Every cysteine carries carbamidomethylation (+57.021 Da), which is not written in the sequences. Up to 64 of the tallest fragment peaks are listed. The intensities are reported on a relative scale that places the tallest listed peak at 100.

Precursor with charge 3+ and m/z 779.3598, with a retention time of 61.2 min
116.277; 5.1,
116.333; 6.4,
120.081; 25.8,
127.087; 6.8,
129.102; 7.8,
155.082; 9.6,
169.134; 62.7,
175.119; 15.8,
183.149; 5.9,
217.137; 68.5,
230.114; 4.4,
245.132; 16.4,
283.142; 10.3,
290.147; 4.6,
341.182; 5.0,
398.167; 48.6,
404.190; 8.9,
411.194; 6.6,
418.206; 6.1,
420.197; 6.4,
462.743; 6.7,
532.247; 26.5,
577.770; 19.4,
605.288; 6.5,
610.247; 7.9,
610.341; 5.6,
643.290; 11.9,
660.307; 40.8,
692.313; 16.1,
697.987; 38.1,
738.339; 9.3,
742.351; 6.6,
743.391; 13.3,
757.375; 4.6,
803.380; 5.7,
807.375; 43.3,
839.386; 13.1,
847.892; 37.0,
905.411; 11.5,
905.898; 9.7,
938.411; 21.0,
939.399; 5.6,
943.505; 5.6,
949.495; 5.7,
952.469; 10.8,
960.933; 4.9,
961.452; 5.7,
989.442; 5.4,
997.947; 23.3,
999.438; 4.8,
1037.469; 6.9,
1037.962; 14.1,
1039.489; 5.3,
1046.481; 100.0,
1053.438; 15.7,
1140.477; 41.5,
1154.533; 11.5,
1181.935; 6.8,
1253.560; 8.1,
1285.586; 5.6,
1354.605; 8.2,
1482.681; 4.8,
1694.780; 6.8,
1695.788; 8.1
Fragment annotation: 175.119 y1 +R, 290.147 y2 +D, 418.206 y3 +Q, 532.247 y4 +N, 660.307 y5 +Q, 807.375 y6 +F, 404.190 y6^2, 938.411 y7 +M, 1053.438 y8 +D, 1140.477 y9 +S, 1253.560 y10 +I, 1354.605 y11 +T, 1694.780 y14 +PDK, 847.892 y14^2, 905.411 y15^2 +D, 997.947 y17^2 +GQ, 1046.481 y18^2 +P, 697.987 y18^3, 245.132 b2 +LM, 839.386 y14-NH3^2, 960.933 y16-NH3^2, 989.442 y17-NH3^2, 1037.469 y18-H2O^2, 1037.962 y18-NH3^2, 217.137 a2, 127.087 internal PG-CO, 155.082 internal PG, 283.142 internal PGQ, 341.182 internal PDK, 398.167 internal PGQD, 610.247 internal PGQDPD, 120.081 immonium F, 1695.788 y14 isotope
Leading candidate: LMPGQDPDKTISDMFQNQDR, probability 99%
Formula: C97H154N28O35S2; Calculated monoisotopic mass: 2335.0573 Da; From protein: Peptidyl-prolyl cis-trans isomerase FKBP10 (Fkbp10, Q61576); Location: 536-555; Protein's organism: Mus musculus; Precursor neutral mass: 2335.058 Da

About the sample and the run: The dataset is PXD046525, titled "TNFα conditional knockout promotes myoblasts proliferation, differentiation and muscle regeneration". The analysed material came from Mus musculus. The sample: material: primary myoblasts; genotype: floxed control (Tnf flox); time: 2 days differentiation; extract: cytoplasmic protein fraction. The protease here was trypsin. Precursors were fragmented using HCD; instrument: Orbitrap Exploris 480.